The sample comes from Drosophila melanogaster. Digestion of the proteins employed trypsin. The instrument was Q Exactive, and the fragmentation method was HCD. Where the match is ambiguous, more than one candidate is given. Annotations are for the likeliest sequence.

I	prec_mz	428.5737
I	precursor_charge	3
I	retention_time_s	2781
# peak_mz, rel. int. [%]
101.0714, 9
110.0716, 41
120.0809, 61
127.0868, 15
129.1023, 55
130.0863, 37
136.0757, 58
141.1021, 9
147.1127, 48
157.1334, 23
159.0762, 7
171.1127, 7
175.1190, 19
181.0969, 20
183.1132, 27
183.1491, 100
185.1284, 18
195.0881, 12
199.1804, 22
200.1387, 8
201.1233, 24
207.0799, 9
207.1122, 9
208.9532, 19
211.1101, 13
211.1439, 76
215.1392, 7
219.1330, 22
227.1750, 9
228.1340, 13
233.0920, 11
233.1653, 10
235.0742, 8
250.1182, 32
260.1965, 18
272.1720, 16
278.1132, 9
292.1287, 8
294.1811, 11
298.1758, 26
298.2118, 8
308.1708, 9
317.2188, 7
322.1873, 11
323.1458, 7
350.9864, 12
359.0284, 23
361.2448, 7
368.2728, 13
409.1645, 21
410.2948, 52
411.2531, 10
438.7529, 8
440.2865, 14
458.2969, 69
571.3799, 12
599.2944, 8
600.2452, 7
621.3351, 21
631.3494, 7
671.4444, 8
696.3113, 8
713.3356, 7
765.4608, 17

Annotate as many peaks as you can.
imm Q 101.0714
imm H 110.0716
y1-H2O 129.1023
y1-NH3 130.0863
imm Y 136.0757
y1 147.1127
a2 200.1387
b2-NH3 211.1101
b2 228.1340
y2 260.1965
internal GHI 308.1708
internal QGH 323.1458
y3 361.2448
y8-NH3++ 438.7529
y4-H2O 440.2865
y4 458.2969
y5 571.3799
b6-NH3 696.3113
b6 713.3356
y7 765.4608

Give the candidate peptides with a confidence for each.
LNYQGHIPTLK - 99%

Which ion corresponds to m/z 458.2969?
m/z 458.2969 corresponds to y4, i.e. the last 4 residues (PTLK), charge 1+.

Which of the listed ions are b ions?
b2 and b6.